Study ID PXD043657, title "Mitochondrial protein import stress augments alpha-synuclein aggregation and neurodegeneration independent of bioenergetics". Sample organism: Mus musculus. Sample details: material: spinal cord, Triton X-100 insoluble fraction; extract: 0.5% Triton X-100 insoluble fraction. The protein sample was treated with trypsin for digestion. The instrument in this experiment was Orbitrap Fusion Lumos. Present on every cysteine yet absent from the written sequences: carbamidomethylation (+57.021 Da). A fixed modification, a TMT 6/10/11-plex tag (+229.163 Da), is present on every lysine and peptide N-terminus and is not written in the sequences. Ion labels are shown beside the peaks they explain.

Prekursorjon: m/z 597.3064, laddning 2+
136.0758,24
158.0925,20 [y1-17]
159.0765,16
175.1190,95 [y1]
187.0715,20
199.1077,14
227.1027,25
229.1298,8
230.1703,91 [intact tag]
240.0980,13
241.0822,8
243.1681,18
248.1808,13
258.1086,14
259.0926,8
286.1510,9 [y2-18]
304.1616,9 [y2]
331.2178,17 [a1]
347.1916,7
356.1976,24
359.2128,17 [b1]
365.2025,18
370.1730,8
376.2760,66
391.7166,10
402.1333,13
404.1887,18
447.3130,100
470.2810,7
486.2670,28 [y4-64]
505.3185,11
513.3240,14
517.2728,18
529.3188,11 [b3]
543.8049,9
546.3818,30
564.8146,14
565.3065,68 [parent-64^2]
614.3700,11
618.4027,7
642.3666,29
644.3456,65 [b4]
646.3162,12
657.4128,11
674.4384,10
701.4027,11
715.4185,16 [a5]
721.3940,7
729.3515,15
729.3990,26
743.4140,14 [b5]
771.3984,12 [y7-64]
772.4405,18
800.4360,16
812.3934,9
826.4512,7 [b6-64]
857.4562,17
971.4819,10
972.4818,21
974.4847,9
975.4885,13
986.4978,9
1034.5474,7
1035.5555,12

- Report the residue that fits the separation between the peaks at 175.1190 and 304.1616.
  gap=129.0426; residue=glutamate (E); residue mass=129.0426

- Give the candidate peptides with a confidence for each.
  EGLDVM[Oxidation]ER
Match probability: 99%

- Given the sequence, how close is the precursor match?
  theoretical_mz=597.3053; error=+1.8 ppm.

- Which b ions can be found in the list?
  b1, b3, b4 and b5.

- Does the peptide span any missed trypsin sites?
  Missed cleavages: none.

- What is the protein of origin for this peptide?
  E3 ubiquitin-protein ligase MARCHF5 (Marchf5, Q3KNM2), residues 129 to 136.